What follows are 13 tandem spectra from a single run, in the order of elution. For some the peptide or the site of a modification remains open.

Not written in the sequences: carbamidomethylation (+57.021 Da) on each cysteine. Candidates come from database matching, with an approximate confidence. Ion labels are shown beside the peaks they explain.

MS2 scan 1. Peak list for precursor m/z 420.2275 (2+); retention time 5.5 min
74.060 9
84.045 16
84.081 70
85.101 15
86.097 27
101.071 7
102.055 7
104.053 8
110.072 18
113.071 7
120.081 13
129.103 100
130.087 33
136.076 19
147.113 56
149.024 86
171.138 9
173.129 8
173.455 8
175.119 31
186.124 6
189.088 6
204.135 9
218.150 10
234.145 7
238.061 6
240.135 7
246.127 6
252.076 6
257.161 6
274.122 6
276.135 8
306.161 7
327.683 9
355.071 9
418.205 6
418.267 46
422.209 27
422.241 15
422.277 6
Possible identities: unassigned

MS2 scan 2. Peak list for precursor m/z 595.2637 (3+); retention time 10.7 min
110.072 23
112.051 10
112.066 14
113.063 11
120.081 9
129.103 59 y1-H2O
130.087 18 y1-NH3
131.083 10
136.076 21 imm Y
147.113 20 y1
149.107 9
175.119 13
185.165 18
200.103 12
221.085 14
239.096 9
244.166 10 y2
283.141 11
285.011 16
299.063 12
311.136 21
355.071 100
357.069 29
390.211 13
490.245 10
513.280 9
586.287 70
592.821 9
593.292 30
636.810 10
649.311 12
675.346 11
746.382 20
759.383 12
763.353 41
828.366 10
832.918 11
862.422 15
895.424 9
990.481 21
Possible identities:
  CGYENADKNQTVCPK, probability 0.60

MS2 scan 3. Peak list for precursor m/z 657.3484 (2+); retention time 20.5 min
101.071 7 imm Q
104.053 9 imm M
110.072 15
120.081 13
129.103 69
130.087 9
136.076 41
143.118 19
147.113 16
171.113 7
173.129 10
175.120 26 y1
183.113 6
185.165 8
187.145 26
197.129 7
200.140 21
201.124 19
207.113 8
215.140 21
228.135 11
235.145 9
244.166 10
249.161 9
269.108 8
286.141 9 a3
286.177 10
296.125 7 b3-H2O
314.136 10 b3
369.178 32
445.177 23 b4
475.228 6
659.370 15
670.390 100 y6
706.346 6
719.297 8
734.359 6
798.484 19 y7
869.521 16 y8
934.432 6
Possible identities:
  (pyro)-QTTMAKPAEVVR, probability 0.90
Explained intensity: 33%; Stretches of unproven order: Q1-T3, P7-V11

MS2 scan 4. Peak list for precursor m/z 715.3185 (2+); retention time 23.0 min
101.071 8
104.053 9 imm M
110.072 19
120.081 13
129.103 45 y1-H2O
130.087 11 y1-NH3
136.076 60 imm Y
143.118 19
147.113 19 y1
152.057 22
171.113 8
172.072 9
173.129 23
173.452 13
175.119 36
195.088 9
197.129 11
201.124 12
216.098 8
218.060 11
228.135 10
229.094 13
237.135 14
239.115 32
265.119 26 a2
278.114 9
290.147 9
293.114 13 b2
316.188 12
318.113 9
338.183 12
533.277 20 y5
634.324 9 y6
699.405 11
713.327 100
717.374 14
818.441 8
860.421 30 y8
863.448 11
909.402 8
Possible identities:
  EYYNPETPGMTK, probability 0.90
Explained intensity: 33%; Stretches of unproven order: E1-Y2, Y3-N4, P5-E6, P8-T11

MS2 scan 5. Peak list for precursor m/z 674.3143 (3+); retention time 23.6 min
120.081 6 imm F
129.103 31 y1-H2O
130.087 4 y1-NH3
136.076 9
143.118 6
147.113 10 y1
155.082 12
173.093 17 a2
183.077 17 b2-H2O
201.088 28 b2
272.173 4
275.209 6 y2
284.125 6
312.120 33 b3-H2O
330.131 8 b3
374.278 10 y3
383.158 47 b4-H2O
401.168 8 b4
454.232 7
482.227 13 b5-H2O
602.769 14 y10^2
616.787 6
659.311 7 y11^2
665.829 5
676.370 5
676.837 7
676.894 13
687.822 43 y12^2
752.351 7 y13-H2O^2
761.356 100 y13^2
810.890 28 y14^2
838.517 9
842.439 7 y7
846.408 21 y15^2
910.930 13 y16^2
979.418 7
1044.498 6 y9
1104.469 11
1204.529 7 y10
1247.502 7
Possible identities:
  EAEAVFGICSDHSEDVKK, probability 0.99
Explained intensity: 81%; Stretches of unproven order: E1-A2, S10-D11, H12-D15

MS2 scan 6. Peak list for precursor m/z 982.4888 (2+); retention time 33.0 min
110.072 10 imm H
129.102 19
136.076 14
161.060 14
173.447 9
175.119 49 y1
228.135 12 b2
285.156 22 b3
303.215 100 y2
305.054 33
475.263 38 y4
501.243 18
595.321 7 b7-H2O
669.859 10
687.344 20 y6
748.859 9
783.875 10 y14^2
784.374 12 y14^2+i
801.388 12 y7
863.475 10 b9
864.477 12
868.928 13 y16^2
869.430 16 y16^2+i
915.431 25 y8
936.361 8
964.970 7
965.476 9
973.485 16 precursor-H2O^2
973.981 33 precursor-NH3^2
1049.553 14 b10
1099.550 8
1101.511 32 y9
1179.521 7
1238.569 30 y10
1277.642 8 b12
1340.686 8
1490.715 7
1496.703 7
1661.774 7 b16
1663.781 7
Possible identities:
  LNGLAGSLHWNNPDGDKR, probability 0.99
Explained intensity: 71%; Stretches of unproven order: L1-N2, A5-L8, P13-D14, G15-D16

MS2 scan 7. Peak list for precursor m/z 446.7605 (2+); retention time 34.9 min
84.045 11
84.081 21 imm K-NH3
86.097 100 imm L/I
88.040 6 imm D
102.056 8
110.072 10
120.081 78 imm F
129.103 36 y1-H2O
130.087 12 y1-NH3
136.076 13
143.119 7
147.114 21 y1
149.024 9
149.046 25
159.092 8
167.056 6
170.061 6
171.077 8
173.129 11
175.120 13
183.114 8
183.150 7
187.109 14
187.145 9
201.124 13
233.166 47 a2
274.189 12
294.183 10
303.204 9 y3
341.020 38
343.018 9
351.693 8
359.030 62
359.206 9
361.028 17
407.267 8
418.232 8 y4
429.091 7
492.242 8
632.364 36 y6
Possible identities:
  FITIDGVK, probability 0.75

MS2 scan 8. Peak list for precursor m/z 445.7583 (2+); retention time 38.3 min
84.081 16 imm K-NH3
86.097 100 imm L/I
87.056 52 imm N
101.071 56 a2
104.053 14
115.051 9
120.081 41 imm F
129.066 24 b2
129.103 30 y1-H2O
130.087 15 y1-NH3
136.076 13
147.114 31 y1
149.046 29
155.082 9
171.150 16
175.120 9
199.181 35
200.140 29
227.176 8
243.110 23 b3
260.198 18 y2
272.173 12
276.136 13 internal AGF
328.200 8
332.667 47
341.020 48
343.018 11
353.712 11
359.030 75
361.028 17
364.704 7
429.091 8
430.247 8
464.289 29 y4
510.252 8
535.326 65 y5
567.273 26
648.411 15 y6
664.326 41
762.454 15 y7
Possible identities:
  GANIAGFLK, probability 0.95
Explained intensity: 52%; Stretches of unproven order: G1-A2, G6-F7

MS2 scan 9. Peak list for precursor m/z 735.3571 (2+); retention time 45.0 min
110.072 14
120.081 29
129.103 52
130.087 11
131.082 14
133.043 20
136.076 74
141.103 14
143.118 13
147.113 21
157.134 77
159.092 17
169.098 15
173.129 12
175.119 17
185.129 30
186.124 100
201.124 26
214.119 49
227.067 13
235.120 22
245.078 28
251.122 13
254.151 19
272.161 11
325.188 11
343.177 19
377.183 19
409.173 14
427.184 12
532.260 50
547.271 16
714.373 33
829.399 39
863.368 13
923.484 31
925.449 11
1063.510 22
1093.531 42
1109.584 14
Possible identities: not identified

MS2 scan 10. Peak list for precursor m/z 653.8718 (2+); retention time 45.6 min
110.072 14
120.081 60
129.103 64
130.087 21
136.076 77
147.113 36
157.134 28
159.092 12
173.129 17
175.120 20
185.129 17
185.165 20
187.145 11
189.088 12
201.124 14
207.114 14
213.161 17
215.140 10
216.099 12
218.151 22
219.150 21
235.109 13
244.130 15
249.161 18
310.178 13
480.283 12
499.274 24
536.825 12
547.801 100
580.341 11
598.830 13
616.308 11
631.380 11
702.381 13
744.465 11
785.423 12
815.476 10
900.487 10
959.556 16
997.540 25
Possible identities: no peptide assigned

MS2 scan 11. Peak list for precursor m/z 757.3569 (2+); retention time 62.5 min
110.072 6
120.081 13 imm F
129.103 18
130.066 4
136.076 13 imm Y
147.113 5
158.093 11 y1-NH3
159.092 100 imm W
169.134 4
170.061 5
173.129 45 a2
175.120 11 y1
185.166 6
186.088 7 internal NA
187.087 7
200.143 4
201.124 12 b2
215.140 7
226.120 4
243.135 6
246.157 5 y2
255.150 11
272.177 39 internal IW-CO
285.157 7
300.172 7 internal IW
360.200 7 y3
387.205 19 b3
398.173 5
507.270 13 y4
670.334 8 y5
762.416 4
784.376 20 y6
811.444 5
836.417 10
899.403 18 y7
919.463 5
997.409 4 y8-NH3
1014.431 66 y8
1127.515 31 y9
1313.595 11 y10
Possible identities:
  SIWIDDNYFNAR, probability 0.99
Explained intensity: 79%; Stretches of unproven order: S1-I2

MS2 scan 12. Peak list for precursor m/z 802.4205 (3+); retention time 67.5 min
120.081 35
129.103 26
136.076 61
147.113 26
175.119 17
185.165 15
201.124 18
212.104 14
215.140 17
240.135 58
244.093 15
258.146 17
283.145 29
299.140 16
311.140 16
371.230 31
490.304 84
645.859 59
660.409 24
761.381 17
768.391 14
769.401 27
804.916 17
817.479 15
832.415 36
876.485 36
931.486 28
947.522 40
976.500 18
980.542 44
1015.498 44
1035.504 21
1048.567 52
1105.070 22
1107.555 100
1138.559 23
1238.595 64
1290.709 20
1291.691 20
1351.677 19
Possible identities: no peptide assigned

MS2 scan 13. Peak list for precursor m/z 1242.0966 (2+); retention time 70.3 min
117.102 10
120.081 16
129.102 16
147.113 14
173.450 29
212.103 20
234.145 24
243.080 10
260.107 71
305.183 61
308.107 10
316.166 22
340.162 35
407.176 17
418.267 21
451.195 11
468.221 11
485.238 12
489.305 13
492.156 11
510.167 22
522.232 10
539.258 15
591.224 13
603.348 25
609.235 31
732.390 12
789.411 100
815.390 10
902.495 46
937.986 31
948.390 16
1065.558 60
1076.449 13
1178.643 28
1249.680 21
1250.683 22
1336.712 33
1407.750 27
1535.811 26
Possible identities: unknown

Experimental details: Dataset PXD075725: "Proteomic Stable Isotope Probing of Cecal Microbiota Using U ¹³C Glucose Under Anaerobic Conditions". Conditions of this sample: organism: mouse cecal microbiota; treatment: 100% U-13C glucose labelling; medium: deoxygenated M9 medium with 0.3 g/L sodium thioglycolate; setting: anaerobic incubation. Enzyme: trypsin. Precursors were fragmented using HCD; instrument: Orbitrap Fusion Lumos.